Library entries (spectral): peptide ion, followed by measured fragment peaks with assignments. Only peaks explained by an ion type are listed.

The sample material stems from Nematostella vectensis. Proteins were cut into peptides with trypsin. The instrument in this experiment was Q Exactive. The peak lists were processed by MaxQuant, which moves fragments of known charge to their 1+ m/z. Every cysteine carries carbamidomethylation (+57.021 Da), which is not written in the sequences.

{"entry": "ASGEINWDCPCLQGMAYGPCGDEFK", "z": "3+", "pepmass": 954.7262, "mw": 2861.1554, "mz_values": [260.11, 277.15, 294.18, 345.14, 458.23, 499.23, 572.27, 595.27, 758.34, 852.36, 909.38, 1033.41, 1072.44, 1143.48, 1331.54, 1459.60, 1588.65], "intensity_values": [61, 183, 54, 168, 80, 81, 77, 117, 71, 319, 999, 212, 689, 251, 413, 68, 207], "ion": ["internal-GMA", "y2-NH3", "y2", "b4", "b5", "internal-PCLQ", "b6", "y5", "b7", "y7", "y8", "b9", "y9", "y10", "y12", "y13", "b14"]}
Assignment confidence: 99%

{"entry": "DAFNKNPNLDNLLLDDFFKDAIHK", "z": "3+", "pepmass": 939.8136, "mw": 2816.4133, "mz_values": [243.15, 262.12, 266.16, 284.17, 334.14, 440.22, 448.18, 468.29, 554.25, 559.25, 576.28, 583.32, 672.31, 673.30, 690.32, 711.41, 858.49, 1005.55, 1014.50, 1120.58, 1129.52, 1202.58, 1226.54, 1233.65, 1235.60, 1243.57, 1328.67, 1339.63, 1348.69, 1356.65, 1461.77, 2110.09, 2128.10, 2242.15, 2350.13, 2370.25, 2421.17, 2534.25, 2817.41], "intensity_values": [66, 64, 85, 171, 75, 60, 66, 84, 49, 44, 76, 79, 52, 111, 283, 50, 51, 93, 78, 129, 92, 43, 99, 561, 279, 121, 53, 125, 387, 323, 260, 131, 738, 405, 56, 94, 44, 54, 999], "ion": ["internal-NK", "internal-FN", "y2-H2O", "y2", "b3", "internal-PNLD", "b4", "y4", "internal-PNLDN", "b5-NH3", "b5", "y5", "b6-H2O", "b6-NH3", "b6", "y6", "y7", "y8", "b9", "y9", "b10", "b21-NH3²⁺", "b11-NH3", "y21-H2O²⁺", "y10", "b11", "a12", "b12-NH3", "y11", "b12", "y12", "y18-H2O", "y18", "y19", "b20", "y20", "b21", "b22", "precursor"]}
Assignment confidence: 99%

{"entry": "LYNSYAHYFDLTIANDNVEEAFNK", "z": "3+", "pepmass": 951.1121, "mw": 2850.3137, "mz_values": [249.16, 261.16, 343.16, 408.23, 479.26, 608.30, 737.35, 1012.46, 1065.49, 1159.53, 1161.51, 1179.52, 1233.55, 1250.56, 1274.55, 1363.67, 1387.63, 1470.68, 1488.69, 1672.79], "intensity_values": [195, 193, 121, 165, 174, 132, 374, 158, 187, 149, 184, 543, 127, 645, 211, 97, 108, 999, 218, 134], "ion": ["a2", "y2", "internal-NVE", "y3", "y4", "y5", "y6", "b8", "y9", "b9", "y10-H2O", "y10", "y11-NH3", "y11", "b10", "y12", "b11", "b12-H2O", "b12", "b14"]}
Assignment confidence: 99%